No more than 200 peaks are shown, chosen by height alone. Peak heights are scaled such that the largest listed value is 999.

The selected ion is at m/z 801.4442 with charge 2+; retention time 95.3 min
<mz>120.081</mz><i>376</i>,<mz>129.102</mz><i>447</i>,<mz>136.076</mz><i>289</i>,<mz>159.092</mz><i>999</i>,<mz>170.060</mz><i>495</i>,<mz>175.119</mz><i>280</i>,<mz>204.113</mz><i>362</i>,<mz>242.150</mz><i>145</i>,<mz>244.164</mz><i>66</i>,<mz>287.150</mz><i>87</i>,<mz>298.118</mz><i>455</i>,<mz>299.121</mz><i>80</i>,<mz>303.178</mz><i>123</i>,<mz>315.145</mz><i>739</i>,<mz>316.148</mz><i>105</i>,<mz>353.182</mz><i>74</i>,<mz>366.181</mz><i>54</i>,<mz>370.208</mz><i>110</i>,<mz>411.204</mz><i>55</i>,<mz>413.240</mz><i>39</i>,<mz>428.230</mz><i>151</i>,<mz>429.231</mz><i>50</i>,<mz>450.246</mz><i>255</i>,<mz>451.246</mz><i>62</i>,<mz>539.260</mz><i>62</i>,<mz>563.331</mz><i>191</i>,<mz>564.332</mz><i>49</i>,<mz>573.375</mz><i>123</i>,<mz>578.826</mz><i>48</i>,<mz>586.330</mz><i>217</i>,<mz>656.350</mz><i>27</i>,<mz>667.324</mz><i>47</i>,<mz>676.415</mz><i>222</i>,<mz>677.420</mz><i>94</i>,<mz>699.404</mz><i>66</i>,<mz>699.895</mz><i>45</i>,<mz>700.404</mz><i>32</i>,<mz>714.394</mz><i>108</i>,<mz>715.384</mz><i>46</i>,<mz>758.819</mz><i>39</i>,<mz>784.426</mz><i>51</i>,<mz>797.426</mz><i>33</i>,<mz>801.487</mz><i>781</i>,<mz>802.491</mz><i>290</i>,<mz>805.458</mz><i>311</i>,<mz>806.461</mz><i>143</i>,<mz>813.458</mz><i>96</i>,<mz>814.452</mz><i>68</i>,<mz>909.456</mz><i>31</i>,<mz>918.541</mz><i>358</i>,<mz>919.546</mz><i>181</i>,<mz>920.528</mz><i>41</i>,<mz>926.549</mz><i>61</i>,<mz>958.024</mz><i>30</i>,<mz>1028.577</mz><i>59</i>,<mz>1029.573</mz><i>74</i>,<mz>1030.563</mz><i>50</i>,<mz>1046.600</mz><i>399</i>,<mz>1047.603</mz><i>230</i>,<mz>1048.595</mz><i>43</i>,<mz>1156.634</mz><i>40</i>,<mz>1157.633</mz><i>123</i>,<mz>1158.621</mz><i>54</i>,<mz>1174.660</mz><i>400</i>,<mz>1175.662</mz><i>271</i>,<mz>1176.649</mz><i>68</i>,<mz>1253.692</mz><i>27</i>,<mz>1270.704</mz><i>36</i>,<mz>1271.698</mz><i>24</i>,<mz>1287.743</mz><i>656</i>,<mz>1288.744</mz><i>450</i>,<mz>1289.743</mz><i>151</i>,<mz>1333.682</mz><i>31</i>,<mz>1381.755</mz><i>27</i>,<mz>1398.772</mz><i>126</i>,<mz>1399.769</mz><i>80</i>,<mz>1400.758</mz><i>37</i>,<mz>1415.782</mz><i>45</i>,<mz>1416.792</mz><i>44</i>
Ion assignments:
  120.08 imm. F
  159.09 imm. W
  175.12 y1
  242.15 int. QL
  287.15 a2
  298.12 b2-NH3
  299.12 b2-NH3 iso1
  303.18 y2
  315.15 b2
  316.15 b2 iso1
  370.21 int. QLQ
  411.20 b3-NH3
  428.23 b3
  429.23 b3 iso1
  450.25 y3
  451.25 y3 iso1
  539.26 b4-NH3
  563.33 y4
  564.33 y4 iso1
  578.83 y9-H2O++
  667.32 b5-NH3
  676.42 y5
  677.42 y5 iso1
  699.40 y11-H2O++
  699.90 y11-NH3++
  797.43 b6
  805.46 y6
  806.46 y6 iso1
  909.46 b7-NH3
  918.54 y7
  919.55 y7 iso1
  1029.57 y8-NH3
  1046.60 y8
  1047.60 y8 iso1
  1157.63 y9-NH3
  1174.66 y9
  1175.66 y9 iso1
  1287.74 y10
  1288.74 y10 iso1
  1289.74 y10 iso2
  1398.77 y11-NH3
  1399.77 y11-NH3 iso1
Hits:
* WQLQQLELLFQR (confidence 99%)
Modified residues: none
Formula: C75H116N20O19
Theoretical neutral mass: 1600.8726 Da
Matched intensity: 67%
Bonds covered: 10 of 11
Protein: Reproductive homeobox 1 (Rhox1, B1APN4)
Location: 173-184
Measured neutral mass: 1600.874 Da
Order not shown by the fragments: W1-Q2

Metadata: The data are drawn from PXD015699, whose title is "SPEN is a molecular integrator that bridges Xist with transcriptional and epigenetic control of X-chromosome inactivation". The sample derives from Mus musculus. Proteolysis was carried out with trypsin. Instrument = Q Exactive HF-X; fragmentation = HCD.